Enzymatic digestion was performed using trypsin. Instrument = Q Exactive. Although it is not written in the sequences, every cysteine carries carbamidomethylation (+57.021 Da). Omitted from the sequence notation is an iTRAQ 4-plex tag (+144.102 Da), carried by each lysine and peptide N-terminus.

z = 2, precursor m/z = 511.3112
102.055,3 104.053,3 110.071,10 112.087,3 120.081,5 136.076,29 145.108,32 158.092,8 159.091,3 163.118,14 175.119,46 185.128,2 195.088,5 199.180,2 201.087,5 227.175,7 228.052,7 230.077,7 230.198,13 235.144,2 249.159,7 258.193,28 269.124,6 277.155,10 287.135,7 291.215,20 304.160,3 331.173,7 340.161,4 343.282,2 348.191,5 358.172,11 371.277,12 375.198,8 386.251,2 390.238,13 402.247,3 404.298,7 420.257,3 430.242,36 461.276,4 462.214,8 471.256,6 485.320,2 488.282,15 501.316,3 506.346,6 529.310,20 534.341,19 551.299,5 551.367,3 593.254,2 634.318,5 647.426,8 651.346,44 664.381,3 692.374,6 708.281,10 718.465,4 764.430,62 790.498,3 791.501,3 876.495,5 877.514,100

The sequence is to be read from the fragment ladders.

Given a precursor m/z of 511.3112 and a charge of 2+, the neutral mass equals 1020.608 Da.

y ions, from the C-terminus, starting at water plus a proton (19.018):
y1 175.119: +156.101 = R
y2 304.160: +129.041 = E
y3 375.198: +71.038 = A
y4 488.282: +113.084 = L/I
y5 651.346: +163.064 = Y
y6 764.430: +113.084 = L/I
Remainder from the last y ion to MH+: 257.19 = L/I with the terminal +144.10

b-ion ladder, read starting at the N-terminus, from a single proton (1.007):
b1 258.193: +257.186 = L/I with the terminal +144.10
b2 371.277: +113.084 = L/I
b3 534.341: +163.064 = Y
b4 647.426: +113.085 = L/I
b5 718.465: +71.039 = A
Whole peptide (MH+, less water) minus the last b ion: 285.14 = a gap (could be E + R, or V + W, in either order)

The peptide in the match is LIYLAER, at 1020.609 Da by calculation. The masses do not tell L from I, so that choice is not read from the ladders.

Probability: 99%
Peaks accounted for: immonium E 102.055; immonium R-NH3 112.087; immonium Y 136.076; intact tag 145.108; y1-NH3 158.092; y1 175.119; internal LA 185.128; internal AE 201.087; a1 230.198; internal IY-CO 249.159; b1 258.193; internal IY 277.155; y2-NH3 287.135; y2 304.160; a2 343.282; internal YLA 348.191; y3-NH3 358.172; b2 371.277; y3 375.198; internal IYL 390.238; internal IYLA 461.276; y4-NH3 471.256; y4 488.282; a3 506.346; b3 534.341; y5-NH3 634.318; b4 647.426; y5 651.346; b5 718.465; y6 764.430